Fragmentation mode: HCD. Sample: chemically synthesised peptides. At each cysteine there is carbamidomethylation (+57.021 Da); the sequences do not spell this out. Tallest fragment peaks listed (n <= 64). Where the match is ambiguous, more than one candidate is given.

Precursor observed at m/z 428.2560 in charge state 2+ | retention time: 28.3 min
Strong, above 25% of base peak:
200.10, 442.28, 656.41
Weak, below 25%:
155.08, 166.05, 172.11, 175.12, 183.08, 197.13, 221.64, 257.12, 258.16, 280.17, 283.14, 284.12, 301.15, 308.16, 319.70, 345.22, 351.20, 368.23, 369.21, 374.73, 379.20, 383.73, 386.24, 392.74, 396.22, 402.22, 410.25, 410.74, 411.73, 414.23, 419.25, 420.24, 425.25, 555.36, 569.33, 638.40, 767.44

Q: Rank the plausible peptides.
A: AQTLPGLR
Probability correct: 99%

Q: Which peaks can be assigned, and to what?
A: y1 (175.12); y3 (345.22); y4 (442.28); y4²⁺ (221.64); y5 (555.36); y6 (656.41); y7²⁺ (392.74); b2 (200.10); b3 (301.15); b4 (414.23); y4-NH3 (425.25); y6-H2O (638.40); y6-H2O²⁺ (319.70); y7-NH3 (767.44); y7-H2O²⁺ (383.73); b2-NH3 (183.08); b3-H2O (283.14); b3-NH3 (284.12); b4-H2O (396.22); a2 (172.11); a4 (386.24); precursor-H2O²⁺ (419.25); PG internal (155.08); TLPG internal (369.21)

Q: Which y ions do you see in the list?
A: y1, y3, y4, y5, y6 and y7.

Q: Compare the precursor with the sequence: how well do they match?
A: The calculated value is m/z 428.2560, and the resulting error is +0.1 ppm.

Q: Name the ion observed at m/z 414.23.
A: It is b4 at m/z 414.23: the first 4 residues (AQTL), charge 1+.